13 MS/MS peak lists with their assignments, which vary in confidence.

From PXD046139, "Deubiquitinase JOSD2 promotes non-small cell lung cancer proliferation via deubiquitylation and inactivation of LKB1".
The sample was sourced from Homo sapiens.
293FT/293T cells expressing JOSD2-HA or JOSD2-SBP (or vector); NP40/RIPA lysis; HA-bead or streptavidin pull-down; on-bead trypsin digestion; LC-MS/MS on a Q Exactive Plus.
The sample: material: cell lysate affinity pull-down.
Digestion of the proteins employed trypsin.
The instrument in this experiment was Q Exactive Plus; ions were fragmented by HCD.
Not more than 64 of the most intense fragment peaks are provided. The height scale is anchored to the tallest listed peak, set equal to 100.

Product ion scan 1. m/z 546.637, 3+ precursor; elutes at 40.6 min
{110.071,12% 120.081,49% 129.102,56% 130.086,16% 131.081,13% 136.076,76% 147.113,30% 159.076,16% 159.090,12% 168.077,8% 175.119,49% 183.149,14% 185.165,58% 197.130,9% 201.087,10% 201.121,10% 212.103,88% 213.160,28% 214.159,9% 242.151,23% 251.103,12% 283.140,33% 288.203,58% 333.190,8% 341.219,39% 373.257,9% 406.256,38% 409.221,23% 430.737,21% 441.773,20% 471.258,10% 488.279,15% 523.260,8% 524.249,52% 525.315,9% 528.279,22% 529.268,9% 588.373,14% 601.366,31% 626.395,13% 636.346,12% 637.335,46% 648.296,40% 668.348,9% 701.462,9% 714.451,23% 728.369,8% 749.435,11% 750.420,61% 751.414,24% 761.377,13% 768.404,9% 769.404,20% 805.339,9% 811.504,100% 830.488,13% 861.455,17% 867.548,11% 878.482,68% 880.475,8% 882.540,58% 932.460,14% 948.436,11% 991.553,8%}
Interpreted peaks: none made
Likeliest peptide: unidentified

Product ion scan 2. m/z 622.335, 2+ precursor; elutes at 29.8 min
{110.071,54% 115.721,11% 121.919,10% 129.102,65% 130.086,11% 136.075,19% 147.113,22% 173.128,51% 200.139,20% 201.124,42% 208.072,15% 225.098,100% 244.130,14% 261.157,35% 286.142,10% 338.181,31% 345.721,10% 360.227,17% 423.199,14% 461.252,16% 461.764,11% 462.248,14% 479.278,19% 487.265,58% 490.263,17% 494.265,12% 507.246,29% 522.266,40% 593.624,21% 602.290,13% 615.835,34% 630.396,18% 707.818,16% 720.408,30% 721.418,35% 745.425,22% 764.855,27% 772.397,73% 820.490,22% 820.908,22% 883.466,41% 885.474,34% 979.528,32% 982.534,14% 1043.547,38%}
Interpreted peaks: 772.397 y8; 487.265 y5; 173.128 a2; 201.124 b2; 1043.547 y11; 885.474 y9; 602.290 y6; 286.142 internal GLD
Likeliest peptide: TVSALGLDPSGAR
Match probability: 85%
Also possible: something unlisted (15%)

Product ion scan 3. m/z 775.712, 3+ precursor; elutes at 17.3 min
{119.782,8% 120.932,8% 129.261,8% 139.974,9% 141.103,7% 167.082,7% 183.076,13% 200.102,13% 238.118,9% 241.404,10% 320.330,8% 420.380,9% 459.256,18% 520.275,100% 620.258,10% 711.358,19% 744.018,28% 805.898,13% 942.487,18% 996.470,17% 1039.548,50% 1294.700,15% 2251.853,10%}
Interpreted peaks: 520.275 y11 2+; 1039.548 y11; 942.487 y10; 459.256 y5; 200.102 b2; 183.076 b2-NH3
Likeliest peptide: AQTSTDAPTSAPSAPPSTPTPSAGK
Match probability: 60%
Also possible: something unlisted (40%)

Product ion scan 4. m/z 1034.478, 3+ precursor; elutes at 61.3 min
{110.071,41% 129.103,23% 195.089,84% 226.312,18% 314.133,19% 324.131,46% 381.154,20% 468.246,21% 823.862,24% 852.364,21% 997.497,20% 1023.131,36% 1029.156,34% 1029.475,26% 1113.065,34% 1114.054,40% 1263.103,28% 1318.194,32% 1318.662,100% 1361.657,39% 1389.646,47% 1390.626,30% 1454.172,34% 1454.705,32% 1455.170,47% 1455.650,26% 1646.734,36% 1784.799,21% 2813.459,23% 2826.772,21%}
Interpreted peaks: 195.089 b2; 1455.170 b26-H2O 2+; 1389.646 y24 2+; 324.131 b3; 110.071 imm H; 1646.734 y14; 1454.172 y25 2+; 1455.650 b26-NH3 2+; 823.862 y14 2+; 381.154 b4
Likeliest peptide: GHEGPVWQVAWAHPMYGNILASC[Carbamidomethyl]SYDR
Match probability: 60%
Also possible: something unlisted (40%)

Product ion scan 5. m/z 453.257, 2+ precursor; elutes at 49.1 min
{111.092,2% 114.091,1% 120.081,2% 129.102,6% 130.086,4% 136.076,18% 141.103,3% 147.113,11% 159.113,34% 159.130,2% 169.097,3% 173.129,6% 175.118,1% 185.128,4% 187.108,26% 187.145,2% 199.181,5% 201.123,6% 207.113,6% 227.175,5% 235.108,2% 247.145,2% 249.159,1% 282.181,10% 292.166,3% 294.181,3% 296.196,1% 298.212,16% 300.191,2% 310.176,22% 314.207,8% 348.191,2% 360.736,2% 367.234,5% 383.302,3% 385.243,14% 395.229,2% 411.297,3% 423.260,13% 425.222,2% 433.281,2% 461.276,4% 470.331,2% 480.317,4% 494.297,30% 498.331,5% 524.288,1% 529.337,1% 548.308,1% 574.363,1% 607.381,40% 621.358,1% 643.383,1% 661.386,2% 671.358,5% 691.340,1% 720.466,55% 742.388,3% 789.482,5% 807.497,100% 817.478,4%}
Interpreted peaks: none made
Likeliest peptide: not identified

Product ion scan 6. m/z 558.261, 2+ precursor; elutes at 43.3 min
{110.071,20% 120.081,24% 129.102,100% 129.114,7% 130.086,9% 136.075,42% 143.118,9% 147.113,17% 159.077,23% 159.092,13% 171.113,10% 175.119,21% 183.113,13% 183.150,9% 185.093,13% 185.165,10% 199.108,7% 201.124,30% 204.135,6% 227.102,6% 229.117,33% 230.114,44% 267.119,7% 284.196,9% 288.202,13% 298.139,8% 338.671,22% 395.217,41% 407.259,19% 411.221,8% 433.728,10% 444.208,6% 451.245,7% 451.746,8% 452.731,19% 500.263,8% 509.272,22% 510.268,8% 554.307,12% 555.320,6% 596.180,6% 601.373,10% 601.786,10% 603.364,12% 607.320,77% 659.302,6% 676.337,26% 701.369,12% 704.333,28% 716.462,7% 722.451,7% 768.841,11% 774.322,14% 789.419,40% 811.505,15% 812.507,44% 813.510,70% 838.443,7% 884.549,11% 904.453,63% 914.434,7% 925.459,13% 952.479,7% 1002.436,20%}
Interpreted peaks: none made
Likeliest peptide: none found

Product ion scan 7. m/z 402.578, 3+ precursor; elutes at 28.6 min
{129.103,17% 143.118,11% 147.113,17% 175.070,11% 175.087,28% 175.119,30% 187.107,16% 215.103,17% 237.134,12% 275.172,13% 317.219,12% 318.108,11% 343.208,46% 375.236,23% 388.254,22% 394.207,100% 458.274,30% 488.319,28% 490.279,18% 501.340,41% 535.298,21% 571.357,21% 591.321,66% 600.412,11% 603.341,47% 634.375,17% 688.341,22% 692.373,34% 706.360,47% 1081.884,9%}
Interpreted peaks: none made
Likeliest peptide: unknown

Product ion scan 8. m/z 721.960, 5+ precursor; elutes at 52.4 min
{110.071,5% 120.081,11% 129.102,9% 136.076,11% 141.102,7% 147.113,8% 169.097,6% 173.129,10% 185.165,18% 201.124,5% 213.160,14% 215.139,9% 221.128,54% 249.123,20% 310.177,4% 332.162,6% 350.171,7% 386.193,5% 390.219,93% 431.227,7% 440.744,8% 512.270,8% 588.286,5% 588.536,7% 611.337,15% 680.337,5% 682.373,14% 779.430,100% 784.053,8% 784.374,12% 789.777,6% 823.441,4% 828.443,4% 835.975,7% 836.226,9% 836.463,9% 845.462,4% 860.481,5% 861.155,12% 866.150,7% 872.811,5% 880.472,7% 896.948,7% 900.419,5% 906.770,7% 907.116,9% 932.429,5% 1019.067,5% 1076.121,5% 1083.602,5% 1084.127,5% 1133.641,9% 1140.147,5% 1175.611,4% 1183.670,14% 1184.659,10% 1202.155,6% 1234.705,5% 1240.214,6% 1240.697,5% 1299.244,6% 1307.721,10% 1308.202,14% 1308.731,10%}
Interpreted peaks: none made
Likeliest peptide: no peptide assigned

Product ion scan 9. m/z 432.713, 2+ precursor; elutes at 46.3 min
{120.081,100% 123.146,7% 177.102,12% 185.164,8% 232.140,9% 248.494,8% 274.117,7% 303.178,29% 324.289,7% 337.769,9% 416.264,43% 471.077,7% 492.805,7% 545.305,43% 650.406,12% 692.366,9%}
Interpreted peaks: 416.264 y3; 545.305 y4; 303.178 y2
Likeliest peptide: TAM[Oxidation]ELQR
Match probability: 50%
Also possible: something unlisted (50%)

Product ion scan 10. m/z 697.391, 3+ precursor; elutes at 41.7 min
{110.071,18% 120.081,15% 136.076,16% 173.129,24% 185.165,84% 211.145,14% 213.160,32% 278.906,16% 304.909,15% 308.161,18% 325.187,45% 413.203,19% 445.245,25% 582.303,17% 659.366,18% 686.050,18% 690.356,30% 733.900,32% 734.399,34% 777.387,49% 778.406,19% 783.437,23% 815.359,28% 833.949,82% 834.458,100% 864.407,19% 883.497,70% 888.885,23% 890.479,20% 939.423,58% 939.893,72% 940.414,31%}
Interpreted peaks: 833.949 y15 2+; 883.497 y16 2+; 325.187 b3; 734.399 y13 2+ M+1; 733.900 y13 2+; 445.245 y4; 783.437 y14 2+; 110.071 imm H; 308.161 b3-NH3
Likeliest peptide: NPLVTVSDLQHVTLKPNSK
Match probability: 90%
Also possible: none in contention

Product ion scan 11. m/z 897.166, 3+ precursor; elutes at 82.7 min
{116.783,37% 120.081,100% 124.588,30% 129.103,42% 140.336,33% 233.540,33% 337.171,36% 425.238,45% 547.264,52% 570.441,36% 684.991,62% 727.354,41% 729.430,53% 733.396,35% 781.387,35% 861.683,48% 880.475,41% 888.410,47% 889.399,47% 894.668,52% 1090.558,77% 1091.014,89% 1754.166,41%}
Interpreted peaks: none made
Likeliest peptide: no peptide assigned

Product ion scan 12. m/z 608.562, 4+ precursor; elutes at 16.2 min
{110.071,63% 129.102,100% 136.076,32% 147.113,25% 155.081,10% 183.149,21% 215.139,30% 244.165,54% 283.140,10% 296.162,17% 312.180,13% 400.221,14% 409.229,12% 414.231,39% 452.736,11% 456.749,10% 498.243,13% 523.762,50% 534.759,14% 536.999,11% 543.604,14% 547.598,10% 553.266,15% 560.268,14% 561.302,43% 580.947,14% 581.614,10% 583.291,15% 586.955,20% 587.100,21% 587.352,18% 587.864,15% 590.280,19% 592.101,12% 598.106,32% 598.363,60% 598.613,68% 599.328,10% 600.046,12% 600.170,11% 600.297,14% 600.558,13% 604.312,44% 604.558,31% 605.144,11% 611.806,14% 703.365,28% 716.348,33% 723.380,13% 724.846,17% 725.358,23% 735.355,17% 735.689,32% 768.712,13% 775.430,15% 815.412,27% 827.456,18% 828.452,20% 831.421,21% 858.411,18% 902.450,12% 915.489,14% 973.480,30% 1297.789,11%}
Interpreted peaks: 129.102 y1-H2O; 110.071 imm H; 244.165 y2; 561.302 y5; 136.076 imm Y; 735.689 y20 3+ M+1; 147.113 y1; 858.411 b7; 724.846 b13 2+; 735.355 y20 3+; 775.430 y7; 583.291 b10 2+; 611.806 b11 2+; 498.243 b8 2+; 456.749 y8 2+
Likeliest peptide: KVNVQEC[Carbamidomethyl]HAVGPEAHTIPGYPK
Match probability: 99%
Also possible: none in contention

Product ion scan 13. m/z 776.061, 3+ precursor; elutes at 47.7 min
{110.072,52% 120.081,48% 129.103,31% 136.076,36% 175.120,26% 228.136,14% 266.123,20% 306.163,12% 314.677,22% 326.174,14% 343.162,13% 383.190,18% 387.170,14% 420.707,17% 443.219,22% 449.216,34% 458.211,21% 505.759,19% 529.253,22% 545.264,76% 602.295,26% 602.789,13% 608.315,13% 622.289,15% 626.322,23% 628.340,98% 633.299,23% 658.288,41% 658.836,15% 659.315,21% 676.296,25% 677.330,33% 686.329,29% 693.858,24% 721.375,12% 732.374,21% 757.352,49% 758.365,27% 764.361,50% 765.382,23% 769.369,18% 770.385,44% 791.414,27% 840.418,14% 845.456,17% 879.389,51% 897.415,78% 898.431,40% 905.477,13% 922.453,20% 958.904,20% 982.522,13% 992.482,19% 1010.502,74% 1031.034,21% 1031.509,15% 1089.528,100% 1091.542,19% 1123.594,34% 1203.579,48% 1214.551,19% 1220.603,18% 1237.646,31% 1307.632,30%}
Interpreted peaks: 1089.528 y9; 897.415 b8; 545.264 y9 2+; 1010.502 b9; 110.072 imm H; 879.389 y7; 764.361 y6; 1203.579 y10; 120.081 imm F; 770.385 precursor-NH3 3+; 1123.594 b10; 449.216 b8 2+; 677.330 y5; 1237.646 b11; 175.120 y1; 602.295 y10 2+; 443.219 y3; 1031.034 y18 2+; 266.123 b2; 505.759 b9 2+; 992.482 y8; 1220.603 b11-NH3; 769.369 b6; 420.707 b7 2+; 622.289 b5; 658.836 y11 2+; 326.174 internal PLD; 228.136 internal LN; 306.163 y2
Likeliest peptide: HQDLQFAGLLNPLDSPHHMR
Match probability: 90%
Also possible: none in contention